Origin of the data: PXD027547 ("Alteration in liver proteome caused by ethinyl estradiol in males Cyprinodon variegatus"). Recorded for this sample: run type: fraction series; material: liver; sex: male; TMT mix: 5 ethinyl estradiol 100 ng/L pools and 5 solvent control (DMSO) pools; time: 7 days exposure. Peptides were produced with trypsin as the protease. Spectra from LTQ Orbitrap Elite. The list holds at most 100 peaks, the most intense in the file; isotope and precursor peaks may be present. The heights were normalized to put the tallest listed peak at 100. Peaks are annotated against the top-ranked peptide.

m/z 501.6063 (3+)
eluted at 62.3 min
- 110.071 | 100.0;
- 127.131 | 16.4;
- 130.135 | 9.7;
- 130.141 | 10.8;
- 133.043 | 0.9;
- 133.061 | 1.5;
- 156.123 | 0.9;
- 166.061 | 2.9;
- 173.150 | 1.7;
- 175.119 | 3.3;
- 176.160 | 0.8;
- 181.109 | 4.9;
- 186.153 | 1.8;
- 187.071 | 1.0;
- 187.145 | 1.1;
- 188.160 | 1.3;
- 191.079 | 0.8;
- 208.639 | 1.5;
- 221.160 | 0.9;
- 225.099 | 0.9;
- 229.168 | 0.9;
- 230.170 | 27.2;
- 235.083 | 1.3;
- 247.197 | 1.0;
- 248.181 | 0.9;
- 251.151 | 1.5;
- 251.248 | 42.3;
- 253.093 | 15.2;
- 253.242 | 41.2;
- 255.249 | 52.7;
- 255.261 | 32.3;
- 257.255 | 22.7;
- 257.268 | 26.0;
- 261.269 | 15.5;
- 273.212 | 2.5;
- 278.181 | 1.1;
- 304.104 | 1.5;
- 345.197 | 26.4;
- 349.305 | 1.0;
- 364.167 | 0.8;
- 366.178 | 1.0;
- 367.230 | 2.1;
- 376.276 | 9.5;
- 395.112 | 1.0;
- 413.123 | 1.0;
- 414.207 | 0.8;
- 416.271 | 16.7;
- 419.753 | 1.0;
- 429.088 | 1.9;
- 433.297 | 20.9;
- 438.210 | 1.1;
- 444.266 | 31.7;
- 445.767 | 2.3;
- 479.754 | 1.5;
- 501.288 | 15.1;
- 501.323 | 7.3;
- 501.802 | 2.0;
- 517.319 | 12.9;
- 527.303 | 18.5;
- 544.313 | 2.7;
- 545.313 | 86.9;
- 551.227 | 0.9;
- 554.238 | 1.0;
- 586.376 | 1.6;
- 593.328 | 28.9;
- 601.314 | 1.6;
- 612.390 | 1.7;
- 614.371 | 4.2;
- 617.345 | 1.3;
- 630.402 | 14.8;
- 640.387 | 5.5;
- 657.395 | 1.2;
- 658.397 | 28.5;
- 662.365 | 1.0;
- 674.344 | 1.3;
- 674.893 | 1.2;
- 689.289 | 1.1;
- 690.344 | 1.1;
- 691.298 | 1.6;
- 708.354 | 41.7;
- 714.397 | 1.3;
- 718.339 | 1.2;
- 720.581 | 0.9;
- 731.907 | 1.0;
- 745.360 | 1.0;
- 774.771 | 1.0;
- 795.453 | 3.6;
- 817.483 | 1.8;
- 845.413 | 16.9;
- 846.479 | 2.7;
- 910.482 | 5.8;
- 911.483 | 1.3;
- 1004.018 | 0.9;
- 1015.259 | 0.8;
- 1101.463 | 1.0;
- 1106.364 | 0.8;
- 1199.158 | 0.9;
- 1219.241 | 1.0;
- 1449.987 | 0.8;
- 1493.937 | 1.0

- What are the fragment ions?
  376.276 y1, 433.297 y2, 593.328 y3, 708.354 y4, 845.413 y5, 479.754 y6++, 345.197 b1, 444.266 b2, 545.313 b3, 658.397 b4, 795.453 b5, 910.482 b6, 208.639 y2-NH3++, 690.344 y4-H2O, 414.207 y5-H2O++, 527.303 b3-H2O, 640.387 b4-H2O, 416.271 a2, 517.319 a3, 630.402 a4, 225.099 internal HD-CO, 251.151 internal IH, 253.093 internal HD, 366.178 internal IHD, 413.123 internal HDC(cam), 110.071 imm(H), 133.043 imm(C(cam)), 230.170 cleaved tag, 127.131 reporter ion, 130.135 reporter ion, 130.141 reporter ion, 911.483 b6 isotope

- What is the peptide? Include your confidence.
  (tmt)-DVTIHDC(cam)GK(tmt) 99%

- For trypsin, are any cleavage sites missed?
  The peptide contains none.

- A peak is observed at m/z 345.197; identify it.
  The ion at m/z 345.197 is b1, corresponding to the first residue (D), charge 1+.

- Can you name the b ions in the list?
  b1, b2, b3, b4, b5 and b6.

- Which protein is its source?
  Peptidyl-prolyl cis-trans isomerase (A0A3Q2C785), residues 196 to 204.